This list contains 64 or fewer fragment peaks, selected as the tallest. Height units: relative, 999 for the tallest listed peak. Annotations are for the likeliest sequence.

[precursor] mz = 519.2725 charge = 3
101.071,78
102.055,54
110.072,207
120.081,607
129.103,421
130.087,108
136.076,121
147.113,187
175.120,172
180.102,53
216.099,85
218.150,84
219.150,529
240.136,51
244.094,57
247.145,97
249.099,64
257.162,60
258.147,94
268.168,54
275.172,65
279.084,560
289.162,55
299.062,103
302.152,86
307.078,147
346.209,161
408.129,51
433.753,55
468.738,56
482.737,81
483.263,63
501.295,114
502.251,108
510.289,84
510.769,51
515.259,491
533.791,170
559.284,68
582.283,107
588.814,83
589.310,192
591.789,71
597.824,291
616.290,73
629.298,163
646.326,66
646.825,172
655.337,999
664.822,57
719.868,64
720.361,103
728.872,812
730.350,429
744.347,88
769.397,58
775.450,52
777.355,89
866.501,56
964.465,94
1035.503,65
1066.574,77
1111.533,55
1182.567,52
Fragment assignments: y1 +K 147.11; y2 +Q 275.17; y3 +A 346.21; y4 +H 483.26; y7 +NRL 866.50; y7²⁺ 433.75; y9 +AE 1066.57; y9²⁺ 533.79; y10²⁺ +Q 597.82; y11²⁺ +D 655.34; y12²⁺ +F 728.87; b2 +VF 247.15; y1-H2O 129.10; y1-NH3 130.09; y2-H2O 257.16; y2-NH3 258.15; y10-H2O²⁺ 588.81; y10-NH3²⁺ 589.31; y11-H2O²⁺ 646.33; y11-NH3²⁺ 646.83; y12-H2O²⁺ 719.87; y12-NH3²⁺ 720.36; a2 219.15; internal-DQ-CO 216.10; internal-DQ 244.09; imm Q 101.07; imm E 102.06; imm H 110.07; imm F 120.08
Peptide matches:
- VFDQAENRLHAQK - firm, 99%
Monoisotopic mass: 1554.7903 Da
Cleavages seen: 9 of 12
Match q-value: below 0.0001
Species: Methanococcus maripaludis

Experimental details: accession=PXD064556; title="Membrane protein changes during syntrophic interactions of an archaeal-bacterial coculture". Organisms in this study: Nitratidesulfovibrio vulgaris str. Hildenborough and Methanococcus maripaludis S2. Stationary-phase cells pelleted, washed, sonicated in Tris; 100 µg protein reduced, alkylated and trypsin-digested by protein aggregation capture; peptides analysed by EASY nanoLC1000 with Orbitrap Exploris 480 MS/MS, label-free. Experimental condition: material: whole cells; medium: CCMA medium, anaerobic, 37 °C; time: stationary phase. Cleavage enzyme: trypsin. The instrument was Orbitrap Exploris 480, and the fragmentation method was HCD.